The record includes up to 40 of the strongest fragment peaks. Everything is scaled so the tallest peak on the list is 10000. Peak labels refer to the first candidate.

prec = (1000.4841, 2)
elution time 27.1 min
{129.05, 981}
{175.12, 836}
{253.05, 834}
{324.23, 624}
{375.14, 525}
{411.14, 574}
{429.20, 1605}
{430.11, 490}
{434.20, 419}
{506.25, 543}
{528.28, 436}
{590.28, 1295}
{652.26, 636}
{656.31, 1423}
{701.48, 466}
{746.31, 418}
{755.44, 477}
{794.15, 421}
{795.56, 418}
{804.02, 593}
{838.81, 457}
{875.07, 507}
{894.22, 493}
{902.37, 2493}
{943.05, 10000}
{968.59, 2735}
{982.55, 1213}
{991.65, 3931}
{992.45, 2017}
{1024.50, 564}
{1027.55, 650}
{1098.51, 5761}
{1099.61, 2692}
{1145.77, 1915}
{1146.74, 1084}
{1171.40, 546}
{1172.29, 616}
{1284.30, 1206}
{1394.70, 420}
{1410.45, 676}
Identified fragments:
- 175.12: y1
- 434.20: y4
- 590.28: y5
- 795.56: y14(2+)
- 838.81: y15(2+)
- 943.05: y17(2+)
- 253.05: b2
- 324.23: b3
- 411.14: b4
- 652.26: b6
- 1410.45: b13
- 506.25: b5-H2O
- 755.44: a7
- 991.65: p-H2O(2+)
Interpretation: DHASIQMNVAEVDRTTGR (confidence 99%)
Formula: C80H134N28O30S
Mass error: -0.2 ppm
Intensity explained: 40%
Bonds covered: 8 of 17
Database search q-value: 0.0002
Observed mass: 1998.954 Da
Residues the ladder does not order: I5-Q6, M7-D13, T15-G17

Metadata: Organism: Mus musculus. Conditions of this sample: strain: Swiss; material: embryonic cerebral cortex lysate; time: embryonic day 13.5; extract: Strep-Tactin pull-down, on-bead tryptic digest. Proteins were digested with trypsin. Instrument used: Orbitrap Fusion. Fragmentation used: HCD. Low-resolution MS/MS; allow 0.5 m/z on fragment masses.